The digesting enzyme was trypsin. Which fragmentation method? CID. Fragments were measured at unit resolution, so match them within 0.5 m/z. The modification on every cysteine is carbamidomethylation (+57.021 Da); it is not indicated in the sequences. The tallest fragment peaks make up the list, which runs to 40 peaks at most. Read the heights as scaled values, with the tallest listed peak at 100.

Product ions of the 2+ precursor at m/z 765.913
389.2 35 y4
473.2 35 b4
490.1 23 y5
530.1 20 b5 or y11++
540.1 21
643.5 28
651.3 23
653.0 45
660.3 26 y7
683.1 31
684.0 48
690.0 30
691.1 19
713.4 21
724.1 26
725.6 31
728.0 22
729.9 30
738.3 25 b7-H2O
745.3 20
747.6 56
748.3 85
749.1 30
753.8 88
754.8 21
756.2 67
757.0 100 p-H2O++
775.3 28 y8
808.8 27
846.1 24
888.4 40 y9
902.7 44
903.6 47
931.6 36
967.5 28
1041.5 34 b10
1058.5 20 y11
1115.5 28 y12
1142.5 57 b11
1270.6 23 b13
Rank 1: [+42.0106]-M[+15.9949]ILGGLIDGLTGANK (99%)
Molecular formula: C66H115N17O22S
Intensity explained: 34%
Bond coverage: 8 of 14
Measured neutral mass: 1529.811 Da
Stretches of unproven order: M1-L3, G5-L6, G9-L10, G12-A13, N14-K15